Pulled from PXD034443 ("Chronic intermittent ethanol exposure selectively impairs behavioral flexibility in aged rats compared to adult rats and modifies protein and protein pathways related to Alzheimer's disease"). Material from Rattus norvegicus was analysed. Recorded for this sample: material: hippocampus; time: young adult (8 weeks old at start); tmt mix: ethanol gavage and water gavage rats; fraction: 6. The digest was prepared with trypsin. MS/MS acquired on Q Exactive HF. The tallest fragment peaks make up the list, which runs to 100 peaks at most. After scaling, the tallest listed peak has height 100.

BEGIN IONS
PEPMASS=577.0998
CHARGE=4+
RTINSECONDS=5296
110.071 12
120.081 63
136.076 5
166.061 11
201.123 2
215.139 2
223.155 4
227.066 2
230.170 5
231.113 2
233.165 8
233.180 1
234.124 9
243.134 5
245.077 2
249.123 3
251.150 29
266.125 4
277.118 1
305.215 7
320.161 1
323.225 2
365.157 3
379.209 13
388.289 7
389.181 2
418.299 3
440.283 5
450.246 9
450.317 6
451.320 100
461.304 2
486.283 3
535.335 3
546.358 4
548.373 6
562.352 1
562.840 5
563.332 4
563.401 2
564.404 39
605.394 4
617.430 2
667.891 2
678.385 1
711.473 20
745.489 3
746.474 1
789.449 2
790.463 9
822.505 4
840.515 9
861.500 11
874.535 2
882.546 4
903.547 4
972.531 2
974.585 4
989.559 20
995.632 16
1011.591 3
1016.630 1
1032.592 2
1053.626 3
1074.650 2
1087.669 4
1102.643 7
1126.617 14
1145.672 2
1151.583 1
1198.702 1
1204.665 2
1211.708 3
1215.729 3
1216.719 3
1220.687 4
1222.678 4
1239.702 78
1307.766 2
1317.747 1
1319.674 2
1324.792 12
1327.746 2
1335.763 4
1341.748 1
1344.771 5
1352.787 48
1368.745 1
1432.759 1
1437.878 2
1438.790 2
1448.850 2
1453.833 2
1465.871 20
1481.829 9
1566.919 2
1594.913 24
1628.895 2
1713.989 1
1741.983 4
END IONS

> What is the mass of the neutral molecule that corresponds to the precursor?
First m/z − 1.00728, then × 4: 2304.370 Da.

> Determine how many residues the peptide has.
14 residues.

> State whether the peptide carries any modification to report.
Yes. Mods: a TMTpro tag on K6 and a TMTpro tag on K14.

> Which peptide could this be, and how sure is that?
IHQALK[TMTpro]EDILEFIK[TMTpro] [confident]

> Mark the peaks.
110.071 → H immonium
120.081 → F immonium
215.139 → LE-28 internal
223.155 → a2
227.066 → ED-18 internal
243.134 → LE internal
245.077 → ED internal
249.123 → EF-28 internal
251.150 → b2
266.125 → HQ internal
277.118 → EF internal
305.215 → cleaved tag
379.209 → b3
450.246 → b4
451.320 → y1
535.335 → a5
562.352 → K[TMTpro]E internal
562.840 → b7^2
563.332 → b5
564.404 → y2
617.430 → ALK[TMTpro] internal
667.891 → b9-18^2
711.473 → y3
745.489 → QALK[TMTpro] internal
746.474 → ALK[TMTpro]E internal
789.449 → b11-17^2
790.463 → LK[TMTpro]ED internal
822.505 → y4-18
840.515 → y4
995.632 → b6
1211.708 → a8
1222.678 → b8-17
1239.702 → b8
1324.792 → a9
1335.763 → b9-17
1352.787 → b9
1437.878 → a10
1448.850 → b10-17
1465.871 → b10
1566.919 → a11
1594.913 → b11
1713.989 → a12
1741.983 → b12

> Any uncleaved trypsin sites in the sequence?
Uncut after K6; total 1.

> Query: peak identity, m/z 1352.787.
You are looking at b9 at m/z 1352.787, which corresponds to the first 9 residues (IHQALKEDI), charge 1+.